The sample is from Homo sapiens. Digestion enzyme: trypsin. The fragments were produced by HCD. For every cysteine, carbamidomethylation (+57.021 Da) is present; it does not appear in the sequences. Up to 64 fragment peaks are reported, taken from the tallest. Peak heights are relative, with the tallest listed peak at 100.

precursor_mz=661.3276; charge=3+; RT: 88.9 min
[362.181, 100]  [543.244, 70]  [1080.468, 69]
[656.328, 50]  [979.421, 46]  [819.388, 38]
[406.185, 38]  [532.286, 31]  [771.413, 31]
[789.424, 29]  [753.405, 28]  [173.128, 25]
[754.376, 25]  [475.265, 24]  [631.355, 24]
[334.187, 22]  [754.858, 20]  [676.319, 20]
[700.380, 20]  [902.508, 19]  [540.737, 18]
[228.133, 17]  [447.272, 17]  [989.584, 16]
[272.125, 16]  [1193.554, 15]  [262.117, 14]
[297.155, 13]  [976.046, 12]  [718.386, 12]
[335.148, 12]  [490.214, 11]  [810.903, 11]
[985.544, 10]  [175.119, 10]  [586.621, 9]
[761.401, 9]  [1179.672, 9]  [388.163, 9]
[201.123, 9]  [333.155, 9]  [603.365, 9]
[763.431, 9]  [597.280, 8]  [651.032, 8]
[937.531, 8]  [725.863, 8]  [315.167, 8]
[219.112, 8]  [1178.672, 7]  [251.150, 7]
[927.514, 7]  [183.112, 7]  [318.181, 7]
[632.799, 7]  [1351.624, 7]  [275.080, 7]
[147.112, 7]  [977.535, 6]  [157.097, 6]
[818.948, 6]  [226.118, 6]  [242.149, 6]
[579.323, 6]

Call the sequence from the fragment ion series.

The precursor's neutral mass is 1980.961 Da, given m/z 661.3276 and charge 3+.

From the C-terminus, the y series, with water plus one proton (19.018) as its origin:
y1 175.119: +156.101 = R
y2 335.148: +160.029 = C(+57.02)
y3 406.185: +71.037 = A
y4 543.244: +137.059 = H
y5 656.328: +113.084 = L/I
y6 819.388: +163.060 = Y
y7 979.421: +160.033 = C(+57.02)
y8 1080.468: +101.047 = T
y9 1193.554: +113.086 = L/I
y11 1351.624: +158.070 = possibly A + S, or G + T
From the last y ion to the whole peptide (MH+): 630.34 = residues left unassigned

b-ion ladder, read starting at the N-terminus, from a single proton (1.007):
b? 362.181: +361.174 = residues left unassigned
b? 475.265: +113.084 = L/I
b? 532.286: +57.021 = G
b? 631.355: +99.069 = V
b? 718.386: +87.031 = S
b? 789.424: +71.038 = A
b? 902.508: +113.084 = L/I

Reading, N- to C-terminus: {361.174}LGVSALTCYLHACR (unresolved stretches are given as masses). Each L may be isoleucine.

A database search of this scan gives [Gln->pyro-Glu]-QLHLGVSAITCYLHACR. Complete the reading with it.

361.174: [Gln->pyro-Glu]-QLH, 361.175 by calculation
Total: 1980.966 Da calculated, 1980.961 Da from the precursor.

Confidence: 0.99
Labelled peaks:
157.097	internal GV
175.119	y1
251.150	internal LH
272.125	y4++
334.187	a3
335.148	y2
362.181	b3
406.185	y3
447.272	a4
475.265	b4
490.214	y7++
532.286	b5
540.737	y8++
543.244	y4
586.621	y15+++
597.280	y9++
631.355	b6
632.799	y10++
656.328	y5
676.319	y11++
700.380	b7-H2O
718.386	b7
771.413	b8-H2O
789.424	b8
810.903	y14++
819.388	y6
902.508	b9
979.421	y7
985.544	b10-H2O
1080.468	y8
1193.554	y9
1351.624	y11
Probable second peptide in the scan: TVNCLLVGAIAIPHCVLK, charge 3, m/z 660.04; its peaks: y1 147.112, b2 201.123, b3 315.167, y6 753.405, y8 937.531, y11 1178.672